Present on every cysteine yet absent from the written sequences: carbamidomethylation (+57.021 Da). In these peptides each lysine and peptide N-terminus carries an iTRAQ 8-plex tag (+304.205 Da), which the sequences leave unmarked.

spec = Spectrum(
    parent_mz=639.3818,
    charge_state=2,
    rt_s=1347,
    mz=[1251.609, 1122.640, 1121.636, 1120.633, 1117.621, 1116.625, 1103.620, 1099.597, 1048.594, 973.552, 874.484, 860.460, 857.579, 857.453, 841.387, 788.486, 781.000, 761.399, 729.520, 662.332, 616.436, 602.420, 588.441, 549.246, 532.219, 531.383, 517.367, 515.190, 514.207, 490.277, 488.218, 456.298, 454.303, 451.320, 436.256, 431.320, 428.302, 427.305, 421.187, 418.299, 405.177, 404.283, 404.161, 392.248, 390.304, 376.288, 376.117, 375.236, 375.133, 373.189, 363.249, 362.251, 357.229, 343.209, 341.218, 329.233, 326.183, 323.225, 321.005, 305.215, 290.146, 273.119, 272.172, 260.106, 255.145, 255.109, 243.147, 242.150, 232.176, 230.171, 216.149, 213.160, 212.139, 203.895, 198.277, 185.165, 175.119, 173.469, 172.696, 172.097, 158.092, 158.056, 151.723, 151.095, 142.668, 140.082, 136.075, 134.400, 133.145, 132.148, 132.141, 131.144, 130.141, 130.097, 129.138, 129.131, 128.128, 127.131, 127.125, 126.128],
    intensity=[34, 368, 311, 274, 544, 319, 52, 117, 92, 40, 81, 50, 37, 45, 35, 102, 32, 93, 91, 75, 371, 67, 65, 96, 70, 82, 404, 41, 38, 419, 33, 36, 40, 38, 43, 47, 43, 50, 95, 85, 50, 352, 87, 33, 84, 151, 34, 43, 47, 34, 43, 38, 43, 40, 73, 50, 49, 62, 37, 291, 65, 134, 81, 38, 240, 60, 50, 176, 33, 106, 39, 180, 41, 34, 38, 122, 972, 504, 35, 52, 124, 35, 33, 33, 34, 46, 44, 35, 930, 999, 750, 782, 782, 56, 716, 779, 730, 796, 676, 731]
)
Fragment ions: y1 = 175.119; y2 = 290.146; y3 = 421.187; y4 = 549.246; y5 = 662.332; y6 = 761.399; y7 = 874.484; b1 = 404.283; b2 = 517.367; b3 = 616.436; b4 = 729.520; b5 = 857.579; y1-17 = 158.092; y2-17 = 273.119; y3-17 = 404.161; y4-17 = 532.219; y7-17 = 857.453; a1 = 376.288; a3 = 588.441; tag ion = 305.215
ID: VLVIQMDR - 99%
Mods: only the fixed ones | Mass error: +0.8 ppm | Bonds covered: 7 of 7

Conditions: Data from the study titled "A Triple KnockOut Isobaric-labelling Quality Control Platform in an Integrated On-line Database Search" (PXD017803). The sample is from Saccharomyces cerevisiae. The protease here was trypsin. Ions fragmented via HCD.